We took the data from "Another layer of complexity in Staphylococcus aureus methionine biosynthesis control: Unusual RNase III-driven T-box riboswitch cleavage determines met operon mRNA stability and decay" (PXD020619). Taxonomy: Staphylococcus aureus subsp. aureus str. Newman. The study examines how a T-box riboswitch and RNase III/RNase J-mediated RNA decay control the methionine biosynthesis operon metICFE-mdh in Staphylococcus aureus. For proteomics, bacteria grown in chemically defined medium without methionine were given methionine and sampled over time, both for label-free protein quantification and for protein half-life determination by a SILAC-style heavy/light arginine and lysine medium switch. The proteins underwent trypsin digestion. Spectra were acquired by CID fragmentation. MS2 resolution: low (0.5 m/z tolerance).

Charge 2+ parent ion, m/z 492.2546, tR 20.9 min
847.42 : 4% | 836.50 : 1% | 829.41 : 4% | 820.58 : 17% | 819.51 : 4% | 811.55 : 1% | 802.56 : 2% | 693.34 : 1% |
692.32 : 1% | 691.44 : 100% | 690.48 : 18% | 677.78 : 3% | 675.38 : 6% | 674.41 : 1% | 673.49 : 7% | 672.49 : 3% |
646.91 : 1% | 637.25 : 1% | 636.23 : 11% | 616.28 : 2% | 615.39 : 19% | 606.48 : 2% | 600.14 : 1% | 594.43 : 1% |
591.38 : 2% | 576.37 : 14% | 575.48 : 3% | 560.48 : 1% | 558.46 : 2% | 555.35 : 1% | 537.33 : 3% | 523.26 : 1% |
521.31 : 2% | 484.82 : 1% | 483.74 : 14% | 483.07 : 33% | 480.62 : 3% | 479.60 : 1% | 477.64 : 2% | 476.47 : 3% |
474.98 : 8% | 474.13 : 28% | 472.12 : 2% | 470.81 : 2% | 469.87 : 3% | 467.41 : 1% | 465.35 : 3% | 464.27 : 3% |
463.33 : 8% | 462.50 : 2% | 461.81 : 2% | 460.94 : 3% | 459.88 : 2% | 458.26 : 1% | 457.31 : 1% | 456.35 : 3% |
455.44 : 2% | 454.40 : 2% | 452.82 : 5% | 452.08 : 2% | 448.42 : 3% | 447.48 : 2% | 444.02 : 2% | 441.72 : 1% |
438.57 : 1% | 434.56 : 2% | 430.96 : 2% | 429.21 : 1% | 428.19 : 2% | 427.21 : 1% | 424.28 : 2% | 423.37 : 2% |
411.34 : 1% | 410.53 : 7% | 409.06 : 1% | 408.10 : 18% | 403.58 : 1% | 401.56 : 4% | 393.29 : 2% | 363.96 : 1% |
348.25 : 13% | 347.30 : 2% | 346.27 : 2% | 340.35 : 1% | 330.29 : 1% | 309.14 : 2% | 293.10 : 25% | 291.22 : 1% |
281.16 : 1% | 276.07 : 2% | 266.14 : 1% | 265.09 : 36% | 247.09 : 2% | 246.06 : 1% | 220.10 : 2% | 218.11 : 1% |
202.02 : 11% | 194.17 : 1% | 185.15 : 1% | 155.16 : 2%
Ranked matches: {"YEDLDGK[Label:13C(6)15N(2)]K[Label:13C(6)15N(2)]": "99%"}
Mods: a heavy SILAC label on K7 and a heavy SILAC label on K8; Monoisotopic mass: 982.4942 Da; Intensity explained: 55%; Backbone bonds with an ion: 6 of 7; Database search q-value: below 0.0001; Protein match: Phosphoglycerate kinase (pgk, A6QF82); Residues: 120-127; Measured neutral mass: 982.495 Da
Matched peaks: 155.16 [y1], 265.09 [a2], 293.10 [b2], 346.27 [y6^2], 348.25 [y3], 408.10 [b3], 409.06 [b3 M+1], 463.33 [y4], 464.27 [y4 M+1], 483.07 [prec-18^2], 521.31 [b4], 576.37 [y5], 636.23 [b5], 637.25 [b5 M+1], 675.38 [b6-18], 691.44 [y6], 692.32 [y6 M+1], 820.58 [y7], 829.41 [b7]